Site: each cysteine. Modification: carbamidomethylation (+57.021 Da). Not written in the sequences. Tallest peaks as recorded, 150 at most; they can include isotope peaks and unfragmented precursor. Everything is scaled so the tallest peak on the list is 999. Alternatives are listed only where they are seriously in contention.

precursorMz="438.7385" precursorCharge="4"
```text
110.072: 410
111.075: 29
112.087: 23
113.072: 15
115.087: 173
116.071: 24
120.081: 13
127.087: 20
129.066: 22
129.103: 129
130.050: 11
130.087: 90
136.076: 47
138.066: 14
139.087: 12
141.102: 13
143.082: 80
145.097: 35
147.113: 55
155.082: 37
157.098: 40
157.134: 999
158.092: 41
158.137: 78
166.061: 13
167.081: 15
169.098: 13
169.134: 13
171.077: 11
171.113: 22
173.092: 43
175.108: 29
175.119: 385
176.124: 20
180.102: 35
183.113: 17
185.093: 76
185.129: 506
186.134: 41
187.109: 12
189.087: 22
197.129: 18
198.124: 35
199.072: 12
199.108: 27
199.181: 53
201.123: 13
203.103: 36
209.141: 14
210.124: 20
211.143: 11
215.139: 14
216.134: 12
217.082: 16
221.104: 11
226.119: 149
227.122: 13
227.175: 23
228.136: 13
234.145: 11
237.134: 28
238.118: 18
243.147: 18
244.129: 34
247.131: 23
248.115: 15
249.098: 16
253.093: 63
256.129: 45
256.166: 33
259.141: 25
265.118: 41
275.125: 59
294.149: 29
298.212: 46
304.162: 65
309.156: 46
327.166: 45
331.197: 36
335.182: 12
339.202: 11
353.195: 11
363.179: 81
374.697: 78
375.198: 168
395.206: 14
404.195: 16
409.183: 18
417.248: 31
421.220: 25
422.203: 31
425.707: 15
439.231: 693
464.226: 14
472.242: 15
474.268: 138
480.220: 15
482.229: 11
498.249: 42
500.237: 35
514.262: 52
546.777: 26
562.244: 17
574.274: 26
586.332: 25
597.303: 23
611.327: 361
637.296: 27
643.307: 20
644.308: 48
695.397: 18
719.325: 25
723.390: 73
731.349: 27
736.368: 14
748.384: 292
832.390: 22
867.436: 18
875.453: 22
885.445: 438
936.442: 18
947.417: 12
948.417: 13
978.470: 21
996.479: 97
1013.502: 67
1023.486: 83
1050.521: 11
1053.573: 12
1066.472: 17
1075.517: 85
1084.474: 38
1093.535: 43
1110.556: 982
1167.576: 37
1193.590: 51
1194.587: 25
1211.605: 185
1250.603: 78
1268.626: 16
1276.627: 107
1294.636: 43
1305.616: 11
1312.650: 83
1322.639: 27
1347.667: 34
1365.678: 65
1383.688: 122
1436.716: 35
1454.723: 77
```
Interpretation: ALLAATTPQHHHVAER (confidence 0.99)
PTMs: none
Chemical formula: C76H122N26O22
Calculated mass: 1750.9227 Da
Backbone bonds with an ion: 14 of 15
Observed mass: 1750.925 Da
Peak assignments:
  110.072 H immonium
  111.075 H immonium isotope
  112.087 R-NH3 immonium
  115.087 internal-AA-CO
  143.082 internal-AA
  145.097 internal-AT-CO
  155.082 internal-AT-H2O
  157.134 a2
  158.092 y1-NH3
  158.137 a2 isotope
  171.113 internal-VA
  173.092 internal-AT
  175.108 internal-TT-CO
  175.119 y1
  176.124 y1 isotope
  185.093 internal-TT-H2O
  185.129 b2
  186.134 b2 isotope
  198.124 internal-PQ-CO
  199.108 internal-TP
  199.181 internal-LL-CO
  203.103 internal-TT
  209.141 internal-HV-CO
  226.119 internal-PQ
  227.122 internal-PQ isotope
  227.175 internal-LL
  237.134 internal-HV
  244.129 internal-AAT
  247.131 internal-HH-CO
  256.166 internal-LAA
  275.125 internal-HH
  298.212 b3
  304.162 y2
  309.156 internal-TPQ-H2O
  327.166 internal-TPQ
  363.179 internal-PQH
  374.697 y6++
  375.198 y3
  464.226 internal-TPQH
  474.268 y4
  498.249 y8-H2O++
  500.237 internal-PQHH
  546.777 y9-H2O++
  597.303 y10-H2O++
  611.327 y5
  637.296 internal-PQHHH
  736.368 internal-PQHHHV
  748.384 y6
  867.436 y7-H2O
  885.445 y7
  996.479 y8-NH3
  1013.502 y8
  1093.535 y9-NH3
  1110.556 y9
  1193.590 y10-H2O
  1194.587 y10-H2O isotope
  1211.605 y10
  1294.636 y11-H2O
  1312.650 y11
  1365.678 y12-H2O
  1383.688 y12
  1436.716 y13-H2O
  1454.723 y13

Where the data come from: Species in the dataset: Spodoptera frugiperda and Trichoplusia ni. The sample: strain: Sf21; material: cells; extract: tryptic peptides, high pH reversed-phase prefractionated; method: MaxQuant Andromeda peak list, HCD FTMS. Cleavage enzyme: trypsin. Processing: isotope clusters collapsed and converted to charge 1; other peaks left as measured.